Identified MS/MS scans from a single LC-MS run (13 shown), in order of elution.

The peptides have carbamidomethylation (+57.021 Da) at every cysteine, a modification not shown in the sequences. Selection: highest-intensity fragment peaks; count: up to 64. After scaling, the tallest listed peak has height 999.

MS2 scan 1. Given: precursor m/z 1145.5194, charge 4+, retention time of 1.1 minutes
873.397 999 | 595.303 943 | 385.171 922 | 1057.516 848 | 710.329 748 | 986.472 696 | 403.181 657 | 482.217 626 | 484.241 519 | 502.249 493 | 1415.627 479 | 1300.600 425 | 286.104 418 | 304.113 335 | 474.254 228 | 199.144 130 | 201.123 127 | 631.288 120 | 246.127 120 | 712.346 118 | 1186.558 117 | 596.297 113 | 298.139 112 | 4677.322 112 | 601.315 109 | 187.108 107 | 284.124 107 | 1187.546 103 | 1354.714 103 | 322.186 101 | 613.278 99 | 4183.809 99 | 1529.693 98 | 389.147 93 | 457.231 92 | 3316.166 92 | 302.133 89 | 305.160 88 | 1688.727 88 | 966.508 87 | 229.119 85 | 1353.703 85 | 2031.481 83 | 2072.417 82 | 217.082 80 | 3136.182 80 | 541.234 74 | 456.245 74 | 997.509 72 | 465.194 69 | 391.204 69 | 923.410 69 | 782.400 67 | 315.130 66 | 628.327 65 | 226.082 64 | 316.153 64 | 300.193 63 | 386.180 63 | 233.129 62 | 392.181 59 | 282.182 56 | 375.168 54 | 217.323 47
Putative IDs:
* VSDTVVEPYNTTLSVHQLVENSDESM(+15.99)CIDNEALYDICFR [0.90]
Fragment annotation: b2 at 187.108, int(VV) at 199.144, int(TV) at 201.123, int(DT) at 217.082, int(VE) at 229.119, int(TVV-H2O) at 282.182, b3-H2O at 284.124, int(SDT-H2O) at 286.104, int(DTV-H2O) at 298.139, int(TVV) at 300.193, b3 at 302.133, int(SDT) at 304.113, y2-NH3 at 305.160, int(NEA) at 315.130, int(DTV) at 316.153, y2 at 322.186, int(PYN) at 375.168, b4-H2O at 385.171, int(CID) at 389.147, int(LYD) at 392.181, b4 at 403.181, int(LVEN) at 456.245, y3-NH3 at 465.194, a5 at 474.254, y3 at 482.217, b5-H2O at 484.241, b5 at 502.249, y4 at 595.303, b6 at 601.315, y5 at 710.329, b7-H2O at 712.346, y6 at 873.397, y7 at 986.472, y8 at 1057.516, y9 at 1186.558, b11-H2O at 1187.546, y10 at 1300.600, y11 at 1415.627, y13 at 1688.727

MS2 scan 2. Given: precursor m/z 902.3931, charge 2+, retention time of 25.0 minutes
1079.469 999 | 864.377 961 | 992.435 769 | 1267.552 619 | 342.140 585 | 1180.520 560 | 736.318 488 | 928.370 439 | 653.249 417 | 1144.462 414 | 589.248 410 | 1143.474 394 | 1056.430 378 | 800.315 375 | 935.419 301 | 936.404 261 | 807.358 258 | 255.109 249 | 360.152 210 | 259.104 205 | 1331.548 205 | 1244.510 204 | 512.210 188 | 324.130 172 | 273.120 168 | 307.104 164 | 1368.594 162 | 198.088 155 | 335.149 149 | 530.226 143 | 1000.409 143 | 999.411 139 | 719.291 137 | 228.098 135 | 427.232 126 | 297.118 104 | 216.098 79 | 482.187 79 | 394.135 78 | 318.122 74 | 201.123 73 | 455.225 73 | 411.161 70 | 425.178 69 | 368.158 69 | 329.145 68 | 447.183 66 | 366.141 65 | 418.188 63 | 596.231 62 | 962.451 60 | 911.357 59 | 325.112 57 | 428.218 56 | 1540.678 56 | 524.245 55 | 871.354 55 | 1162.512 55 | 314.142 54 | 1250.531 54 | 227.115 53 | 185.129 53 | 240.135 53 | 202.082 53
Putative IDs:
* ISGGGTSTSGAGAFGNM(+15.99)CR [0.99]
Fragment annotation: int(GGT-H2O) at 198.088, b2 at 201.123, int(SGG) at 202.082, int(GGT) at 216.098, b3-H2O at 240.135, int(SGGG) at 259.104, int(GGGT) at 273.120, y2-NH3 at 318.122, y2 at 335.149, y3-CH4SO at 418.188, b6-H2O at 455.225, y3 at 482.187, y5-CH4SO at 589.248, y4 at 596.231, y5 at 653.249, y15-H2O++ at 736.318, y6 at 800.315, y7-CH4SO at 807.358, y8-CH4SO at 864.377, y7 at 871.354, y8-NH3 at 911.357, y8 at 928.370, y9-CH4SO at 935.419, y10-CH4SO at 992.435, y9 at 999.411, y9 isotope at 1000.409, y10 at 1056.430, y11-CH4SO at 1079.469, y11 at 1143.474, y12-CH4SO at 1180.520, y12 at 1244.510, y13-CH4SO at 1267.552, y13 at 1331.548, y14-CH4SO at 1368.594

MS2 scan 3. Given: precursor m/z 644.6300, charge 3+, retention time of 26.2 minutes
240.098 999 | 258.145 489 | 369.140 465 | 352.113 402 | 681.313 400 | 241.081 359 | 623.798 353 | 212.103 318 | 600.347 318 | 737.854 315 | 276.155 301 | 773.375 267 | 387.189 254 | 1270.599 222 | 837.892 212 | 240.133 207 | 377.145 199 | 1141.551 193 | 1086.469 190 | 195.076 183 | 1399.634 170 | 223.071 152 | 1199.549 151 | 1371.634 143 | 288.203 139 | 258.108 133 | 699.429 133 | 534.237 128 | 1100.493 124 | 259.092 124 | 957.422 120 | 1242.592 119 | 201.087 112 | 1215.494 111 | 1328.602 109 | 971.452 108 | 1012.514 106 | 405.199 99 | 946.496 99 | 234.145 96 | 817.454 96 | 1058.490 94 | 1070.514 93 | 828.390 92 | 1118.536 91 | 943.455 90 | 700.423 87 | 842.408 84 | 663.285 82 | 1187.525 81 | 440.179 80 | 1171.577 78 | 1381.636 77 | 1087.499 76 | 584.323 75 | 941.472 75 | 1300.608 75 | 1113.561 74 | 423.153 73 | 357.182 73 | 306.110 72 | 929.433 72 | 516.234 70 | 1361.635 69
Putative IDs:
* EQEALDQARVEEEEEK [0.99]
Fragment annotation: int(EA) at 201.087, b2-H2O at 240.098, b2-NH3 at 241.081, b2 at 258.108, y2-H2O at 258.145, int(EE) at 259.092, y2 at 276.155, b3-H2O at 369.140, y3-H2O at 387.189, y3 at 405.199, b4-H2O at 440.179, y4-H2O at 516.234, y4 at 534.237, y10++ at 623.798, y5 at 663.285, y11++ at 681.313, y12++ at 737.854, y13++ at 773.375, y14++ at 837.892, y9 at 1118.536, y11 at 1361.635, b12-NH3 at 1381.636

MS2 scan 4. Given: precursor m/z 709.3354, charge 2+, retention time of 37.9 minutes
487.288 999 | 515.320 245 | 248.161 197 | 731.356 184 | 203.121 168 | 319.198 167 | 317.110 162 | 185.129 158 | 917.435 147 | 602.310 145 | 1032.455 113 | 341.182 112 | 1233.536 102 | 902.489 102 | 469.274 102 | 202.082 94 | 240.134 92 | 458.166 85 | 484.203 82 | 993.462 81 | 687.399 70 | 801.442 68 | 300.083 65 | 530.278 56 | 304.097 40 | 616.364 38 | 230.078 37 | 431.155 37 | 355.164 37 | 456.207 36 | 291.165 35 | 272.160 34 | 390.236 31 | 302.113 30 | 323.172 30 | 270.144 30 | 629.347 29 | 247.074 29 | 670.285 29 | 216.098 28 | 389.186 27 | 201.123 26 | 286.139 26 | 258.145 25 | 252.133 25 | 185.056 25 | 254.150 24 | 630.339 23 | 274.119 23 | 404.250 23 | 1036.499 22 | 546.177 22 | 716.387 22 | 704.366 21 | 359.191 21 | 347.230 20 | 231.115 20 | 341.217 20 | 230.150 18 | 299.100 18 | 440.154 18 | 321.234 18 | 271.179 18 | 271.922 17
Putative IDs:
* AISNDWEDPAATK [0.99]
Fragment annotation: b2 at 185.129, int(IS) at 201.123, int(SN) at 202.082, int(ND) at 230.078, y2-H2O at 230.150, int(PAA) at 240.134, y2 at 248.161, b3-H2O at 254.150, b3 at 272.160, int(DW-CO) at 274.119, int(SND-H2O) at 299.100, int(DW) at 302.113, int(SND) at 317.110, y3 at 319.198, int(PAAT) at 341.182, int(DPAA) at 355.164, y4 at 390.236, int(DWE) at 431.155, y5-H2O at 469.274, b5-NH3 at 484.203, y5 at 487.288, y6 at 602.310, b6-NH3 at 670.285, y7 at 731.356, y8 at 917.435, y9 at 1032.455, y11 at 1233.536

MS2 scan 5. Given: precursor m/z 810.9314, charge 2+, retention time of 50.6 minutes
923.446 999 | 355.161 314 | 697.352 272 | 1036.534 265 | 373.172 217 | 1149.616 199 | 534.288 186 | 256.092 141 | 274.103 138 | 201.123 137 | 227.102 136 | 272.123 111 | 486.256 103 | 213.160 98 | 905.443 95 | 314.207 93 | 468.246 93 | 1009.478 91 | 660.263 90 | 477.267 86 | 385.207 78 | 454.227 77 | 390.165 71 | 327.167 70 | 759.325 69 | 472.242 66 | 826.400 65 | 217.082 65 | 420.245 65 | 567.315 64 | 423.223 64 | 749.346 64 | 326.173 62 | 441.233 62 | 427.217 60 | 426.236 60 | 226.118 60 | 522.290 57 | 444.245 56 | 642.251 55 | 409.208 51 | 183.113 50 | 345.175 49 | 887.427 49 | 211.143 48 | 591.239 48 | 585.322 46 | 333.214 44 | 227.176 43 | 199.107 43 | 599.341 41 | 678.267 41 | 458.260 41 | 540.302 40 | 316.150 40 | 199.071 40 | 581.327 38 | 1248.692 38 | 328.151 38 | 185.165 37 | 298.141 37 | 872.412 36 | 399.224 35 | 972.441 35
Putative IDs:
* VGDTVLLPEYGGSSVK [0.99]
Fragment annotation: int(TV-H2O) at 183.113, int(VL-CO) at 185.165, int(DT-H2O) at 199.071, int(PE-CO) at 199.107, int(TV) at 201.123, int(LP) at 211.143, int(VL) at 213.160, int(DT) at 217.082, int(PE) at 227.102, int(LL) at 227.176, int(GDT-H2O) at 256.092, b3 at 272.123, int(GDT) at 274.103, int(DTV-H2O) at 298.141, int(TVL) at 314.207, int(DTV) at 316.150, y3 at 333.214, a4 at 345.175, b4-H2O at 355.161, b4 at 373.172, int(PEY) at 390.165, y4 at 420.245, a5 at 444.245, b5-H2O at 454.227, b5 at 472.242, y5 at 477.267, y6 at 534.288, b6-H2O at 567.315, b6 at 585.322, int(PEYGGS) at 591.239, y7 at 697.352, y8 at 826.400, y9-H2O at 905.443, y9 at 923.446, y10 at 1036.534, y11 at 1149.616, y12 at 1248.692

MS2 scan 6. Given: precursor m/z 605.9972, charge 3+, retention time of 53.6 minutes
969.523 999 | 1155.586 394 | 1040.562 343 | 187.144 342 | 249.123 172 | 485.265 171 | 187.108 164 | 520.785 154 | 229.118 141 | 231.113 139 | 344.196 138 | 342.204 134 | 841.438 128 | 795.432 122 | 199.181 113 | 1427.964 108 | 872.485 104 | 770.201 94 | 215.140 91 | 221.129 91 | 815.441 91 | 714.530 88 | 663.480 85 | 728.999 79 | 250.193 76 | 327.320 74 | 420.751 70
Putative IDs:
* SVFTIIDAPGHRDFIK [0.90]
Fragment annotation: b2 at 187.108, int(TI-CO) at 187.144, int(TI) at 215.140, int(FT-CO) at 221.129, int(ID) at 229.118, int(FT-H2O) at 231.113, int(FT) at 249.123, int(IID) at 342.204, y8++ at 485.265, y9++ at 520.785, y6 at 815.441, y8 at 969.523, y9 at 1040.562, y10 at 1155.586

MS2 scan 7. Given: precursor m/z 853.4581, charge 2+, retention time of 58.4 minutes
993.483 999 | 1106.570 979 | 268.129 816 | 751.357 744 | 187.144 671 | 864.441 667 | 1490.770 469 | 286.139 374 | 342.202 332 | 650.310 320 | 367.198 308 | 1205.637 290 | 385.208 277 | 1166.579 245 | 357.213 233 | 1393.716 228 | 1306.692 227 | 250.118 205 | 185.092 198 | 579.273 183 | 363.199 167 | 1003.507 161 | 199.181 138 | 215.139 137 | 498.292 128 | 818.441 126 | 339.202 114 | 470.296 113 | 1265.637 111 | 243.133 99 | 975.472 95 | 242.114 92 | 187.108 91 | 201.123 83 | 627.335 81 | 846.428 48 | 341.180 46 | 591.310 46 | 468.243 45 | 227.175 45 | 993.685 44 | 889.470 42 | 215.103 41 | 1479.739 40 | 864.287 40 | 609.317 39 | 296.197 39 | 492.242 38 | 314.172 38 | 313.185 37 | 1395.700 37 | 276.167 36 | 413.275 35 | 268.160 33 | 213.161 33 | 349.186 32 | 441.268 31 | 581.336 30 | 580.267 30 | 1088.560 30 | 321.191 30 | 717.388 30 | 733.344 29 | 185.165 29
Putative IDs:
* LLDVVYNATSNELVR [0.90]
Fragment annotation: a2 at 199.181, b2 at 227.175, b3 at 342.202, a4 at 413.275, b4 at 441.268, y6 at 717.388, y7 at 818.441, y8 at 889.470, y9 at 1003.507, y10 at 1166.579, y11 at 1265.637, y13 at 1479.739
Looks chimeric with: TIPSTVLEITASESTR, 2+, precursor 852.96. Ions: b2 at 215.139, y2 at 276.167, y3 at 363.199, y4 at 492.242, y5 at 579.273, y6 at 650.310, y7 at 751.357, y8 at 864.441, y9 at 993.483, y10 at 1106.570, y11 at 1205.637, y13 at 1393.716, y14 at 1490.770

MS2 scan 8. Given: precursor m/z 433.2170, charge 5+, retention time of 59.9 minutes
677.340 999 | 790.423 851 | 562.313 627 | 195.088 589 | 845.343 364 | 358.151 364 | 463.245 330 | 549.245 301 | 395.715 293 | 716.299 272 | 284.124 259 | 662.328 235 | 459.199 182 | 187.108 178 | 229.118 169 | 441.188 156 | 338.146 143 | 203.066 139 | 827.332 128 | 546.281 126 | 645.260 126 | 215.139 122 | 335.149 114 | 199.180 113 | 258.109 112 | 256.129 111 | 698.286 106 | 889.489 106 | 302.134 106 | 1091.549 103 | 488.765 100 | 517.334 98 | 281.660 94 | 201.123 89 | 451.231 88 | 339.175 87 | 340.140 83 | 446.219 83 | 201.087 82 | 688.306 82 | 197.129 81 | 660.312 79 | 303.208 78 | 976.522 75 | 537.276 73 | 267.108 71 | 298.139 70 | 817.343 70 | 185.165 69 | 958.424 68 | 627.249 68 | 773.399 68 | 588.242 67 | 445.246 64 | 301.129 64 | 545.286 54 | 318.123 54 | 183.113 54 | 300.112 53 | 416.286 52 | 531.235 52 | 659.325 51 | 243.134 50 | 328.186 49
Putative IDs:
* GHYTEGAELIDSVLDVCRK [0.99]
Fragment annotation: int(SV) at 187.108, b2 at 195.088, int(AE) at 201.087, int(ID-CO) at 201.123, int(DS) at 203.066, int(EL-CO) at 215.139, int(ID) at 229.118, int(EL) at 243.134, int(EGA) at 258.109, y4++ at 281.660, int(DSV-H2O) at 284.124, int(HY) at 301.129, int(DSV) at 302.134, int(VLD) at 328.186, y5++ at 339.175, b3-H2O at 340.140, b3 at 358.151, y6++ at 395.715, b4-H2O at 441.188, y7++ at 445.246, y3-NH3 at 446.219, b4 at 459.199, y3 at 463.245, y8++ at 488.765, int(DVCR) at 531.235, y9-H2O++ at 537.276, y4-NH3 at 545.286, y9++ at 546.281, y4 at 562.313, b5 at 588.242, b6-H2O at 627.249, b6 at 645.260, y5-H2O at 659.325, y5-NH3 at 660.312, y5 at 677.340, a7 at 688.306, b7-H2O at 698.286, b7 at 716.299, y6-NH3 at 773.399, y6 at 790.423, a8 at 817.343, b8-H2O at 827.332, b8 at 845.343, y7 at 889.489, b9 at 958.424, y8 at 976.522, y9 at 1091.549
Looks chimeric with: EHALLAFTLGVK, 3+, precursor 433.59. Ions: b2 at 267.108, b3 at 338.146, y4 at 416.286, b4 at 451.231, y5 at 517.334

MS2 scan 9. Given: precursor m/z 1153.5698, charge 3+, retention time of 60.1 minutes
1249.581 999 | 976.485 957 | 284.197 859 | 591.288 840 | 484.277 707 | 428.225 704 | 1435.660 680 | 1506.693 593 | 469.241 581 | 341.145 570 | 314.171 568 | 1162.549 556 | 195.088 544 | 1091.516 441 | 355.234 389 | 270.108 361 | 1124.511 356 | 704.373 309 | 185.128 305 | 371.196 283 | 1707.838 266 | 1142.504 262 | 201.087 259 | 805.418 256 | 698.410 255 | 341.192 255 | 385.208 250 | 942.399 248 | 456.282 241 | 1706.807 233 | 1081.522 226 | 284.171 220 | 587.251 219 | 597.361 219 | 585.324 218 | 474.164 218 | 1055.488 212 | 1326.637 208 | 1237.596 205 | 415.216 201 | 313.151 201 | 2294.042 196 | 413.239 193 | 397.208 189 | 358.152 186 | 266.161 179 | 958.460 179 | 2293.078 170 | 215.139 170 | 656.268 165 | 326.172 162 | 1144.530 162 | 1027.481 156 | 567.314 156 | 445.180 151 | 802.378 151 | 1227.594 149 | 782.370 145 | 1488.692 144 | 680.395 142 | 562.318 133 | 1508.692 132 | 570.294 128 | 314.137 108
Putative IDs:
* AVIAELTPDGAKPSECISIAWSADGNTLYSGHK [0.99]
Fragment annotation: int(IA) at 185.128, int(GH) at 195.088, int(AE) at 201.087, int(LT) at 215.139, y2-H2O at 266.161, int(PDG) at 270.108, y2 at 284.171, b3 at 284.197, int(TPD) at 314.137, int(IAE) at 314.171, int(PDGA) at 341.145, y3 at 341.192, b4 at 355.234, int(VIAE) at 413.239, int(AELT) at 415.216, y4 at 428.225, int(YSGH) at 445.180, a5 at 456.282, int(PDGAK) at 469.241, int(PSEC) at 474.164, b5 at 484.277, int(PSECI) at 587.251, y5 at 591.288, b6 at 597.361, b7-H2O at 680.395, b7 at 698.410, y6 at 704.373, y7 at 805.418, y9 at 976.485, y10 at 1091.516, y11-H2O at 1144.530, y11 at 1162.549, y23-H2O++ at 1237.596, y12 at 1249.581, y13 at 1435.660, y14-H2O at 1488.692, y14 at 1506.693, y16 at 1706.807

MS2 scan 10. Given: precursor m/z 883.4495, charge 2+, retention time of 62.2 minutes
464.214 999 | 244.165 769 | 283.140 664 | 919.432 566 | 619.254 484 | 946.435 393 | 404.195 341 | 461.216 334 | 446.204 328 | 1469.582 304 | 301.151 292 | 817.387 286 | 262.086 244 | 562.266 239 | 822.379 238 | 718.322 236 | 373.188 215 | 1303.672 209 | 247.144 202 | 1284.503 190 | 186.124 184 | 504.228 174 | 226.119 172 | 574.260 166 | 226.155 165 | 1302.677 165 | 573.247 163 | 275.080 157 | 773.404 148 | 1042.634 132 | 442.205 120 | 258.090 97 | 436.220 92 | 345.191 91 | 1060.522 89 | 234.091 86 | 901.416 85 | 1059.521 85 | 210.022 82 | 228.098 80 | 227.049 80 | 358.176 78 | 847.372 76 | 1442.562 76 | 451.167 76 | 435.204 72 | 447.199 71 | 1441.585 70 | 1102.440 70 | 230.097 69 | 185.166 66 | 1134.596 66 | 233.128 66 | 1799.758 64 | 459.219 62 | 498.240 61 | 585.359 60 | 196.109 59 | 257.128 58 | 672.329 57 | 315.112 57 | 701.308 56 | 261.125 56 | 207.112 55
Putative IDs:
* DGKYPAGFMDVVEIPK [0.90]
Fragment annotation: int(PAG) at 226.119, y2-H2O at 226.155, y2 at 244.165, b3-H2O at 283.140, b3 at 301.151, int(PAGF) at 373.188, a4 at 436.220, b4-H2O at 446.204, int(GFMD) at 451.167, b4 at 464.214, int(PAGFM) at 504.228, y5 at 585.359, int(PAGFMD) at 619.254, y10 at 1134.596, y12 at 1302.677, y12 isotope at 1303.672

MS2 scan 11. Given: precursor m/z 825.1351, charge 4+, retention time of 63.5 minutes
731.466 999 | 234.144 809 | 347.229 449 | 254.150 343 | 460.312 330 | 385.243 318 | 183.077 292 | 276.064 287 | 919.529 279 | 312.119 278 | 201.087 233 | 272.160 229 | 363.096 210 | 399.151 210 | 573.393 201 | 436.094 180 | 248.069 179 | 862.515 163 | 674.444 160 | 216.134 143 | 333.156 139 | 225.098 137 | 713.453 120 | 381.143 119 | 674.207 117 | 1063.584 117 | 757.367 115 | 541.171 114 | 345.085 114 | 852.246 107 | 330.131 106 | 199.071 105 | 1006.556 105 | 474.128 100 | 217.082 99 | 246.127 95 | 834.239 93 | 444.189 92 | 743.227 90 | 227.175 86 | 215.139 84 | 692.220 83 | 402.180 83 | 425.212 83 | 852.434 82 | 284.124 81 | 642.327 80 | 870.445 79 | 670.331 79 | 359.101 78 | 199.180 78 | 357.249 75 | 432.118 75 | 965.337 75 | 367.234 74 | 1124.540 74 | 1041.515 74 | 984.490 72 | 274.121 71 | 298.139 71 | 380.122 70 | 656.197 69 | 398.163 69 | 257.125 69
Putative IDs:
* EAESCDCLQGFQLSHSLGGGTGSGMGTLLISK [0.90]
Fragment annotation: b2-H2O at 183.077, int(ES-H2O) at 199.071, int(LL-CO) at 199.180, b2 at 201.087, int(TL) at 215.139, y2-H2O at 216.134, int(ES) at 217.082, int(SH) at 225.098, int(LL) at 227.175, y2 at 234.144, int(CL-CO) at 246.127, int(SC) at 248.069, int(GTL-H2O) at 254.150, int(GTL) at 272.160, int(CL) at 274.121, int(CD) at 276.064, b3-H2O at 312.119, b3 at 330.131, int(QGF) at 333.156, int(SCD-H2O) at 345.085, y3 at 347.229, int(SCD) at 363.096, int(GTLL) at 385.243, b4-H2O at 399.151, int(CLQ) at 402.180, int(LSHS) at 425.212, int(CDC) at 436.094, y4 at 460.312, y5 at 573.393, b6-H2O at 674.207, y6 at 674.444, b6 at 692.220, y7-H2O at 713.453, y7 at 731.466, b7-H2O at 834.239, b7 at 852.246, y8 at 862.515, y9 at 919.529, b8 at 965.337, y10 at 1006.556, y11 at 1063.584

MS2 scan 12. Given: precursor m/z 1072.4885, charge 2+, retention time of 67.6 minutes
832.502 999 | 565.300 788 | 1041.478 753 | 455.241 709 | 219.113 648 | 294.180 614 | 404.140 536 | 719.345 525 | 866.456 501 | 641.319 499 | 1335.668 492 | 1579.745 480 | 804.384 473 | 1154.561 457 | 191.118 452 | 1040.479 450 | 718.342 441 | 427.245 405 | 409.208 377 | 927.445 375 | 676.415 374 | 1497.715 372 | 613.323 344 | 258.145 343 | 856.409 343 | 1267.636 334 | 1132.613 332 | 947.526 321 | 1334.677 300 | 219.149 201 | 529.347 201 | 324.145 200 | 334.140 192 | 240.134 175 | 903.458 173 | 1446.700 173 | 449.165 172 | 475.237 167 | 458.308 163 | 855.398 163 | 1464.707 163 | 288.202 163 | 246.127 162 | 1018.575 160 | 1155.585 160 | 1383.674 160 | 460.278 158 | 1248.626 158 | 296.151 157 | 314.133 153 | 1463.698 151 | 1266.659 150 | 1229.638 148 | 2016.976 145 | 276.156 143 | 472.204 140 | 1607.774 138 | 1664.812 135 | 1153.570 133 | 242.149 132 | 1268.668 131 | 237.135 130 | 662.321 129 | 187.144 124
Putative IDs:
* FADDSYTDSYISTIGVDFK [0.90]
Fragment annotation: a2 at 191.118, b2 at 219.113, y2 at 294.180, b3 at 334.140, y3 at 409.208, b4 at 449.165, y5 at 565.300, y8 at 866.456, y11 at 1229.638

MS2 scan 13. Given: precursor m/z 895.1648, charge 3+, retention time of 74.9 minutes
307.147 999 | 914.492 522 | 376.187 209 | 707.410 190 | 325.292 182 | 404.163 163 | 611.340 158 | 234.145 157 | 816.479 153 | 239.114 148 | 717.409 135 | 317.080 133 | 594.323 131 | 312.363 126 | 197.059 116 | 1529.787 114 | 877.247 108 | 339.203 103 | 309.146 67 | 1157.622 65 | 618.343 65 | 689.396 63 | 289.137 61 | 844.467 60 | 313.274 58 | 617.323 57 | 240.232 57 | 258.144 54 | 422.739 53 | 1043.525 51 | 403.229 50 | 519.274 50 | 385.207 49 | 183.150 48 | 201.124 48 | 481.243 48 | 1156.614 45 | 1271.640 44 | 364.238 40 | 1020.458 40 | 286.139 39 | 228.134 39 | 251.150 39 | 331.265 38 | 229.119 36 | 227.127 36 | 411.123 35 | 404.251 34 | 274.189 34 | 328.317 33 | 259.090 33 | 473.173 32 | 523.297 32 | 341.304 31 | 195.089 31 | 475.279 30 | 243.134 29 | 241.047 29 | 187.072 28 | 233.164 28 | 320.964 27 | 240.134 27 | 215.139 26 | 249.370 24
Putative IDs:
* HTLEIIHLLTDENPLQVVVDAVSK [0.99]
Fragment annotation: y2 at 234.145, b2 at 239.114, int(AVS-H2O) at 240.134, int(AVS) at 258.144, int(VDA) at 286.139, int(PLQ) at 339.203, int(VVDA) at 385.207, y4 at 404.251, b7++ at 422.739, b4 at 481.243, y5 at 519.274, b5 at 594.323, y6 at 618.343, b6-H2O at 689.396, b6 at 707.410, y7 at 717.409, y8 at 816.479, b7 at 844.467, y21-H2O++ at 1157.622, b13 at 1529.787

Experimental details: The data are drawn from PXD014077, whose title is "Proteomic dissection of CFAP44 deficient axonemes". Sample source (organism): Leishmania mexicana MHOM/GT/2001/U1103. Protein digestion was performed with trypsin. Fragment spectra were generated by HCD and measured on Q Exactive.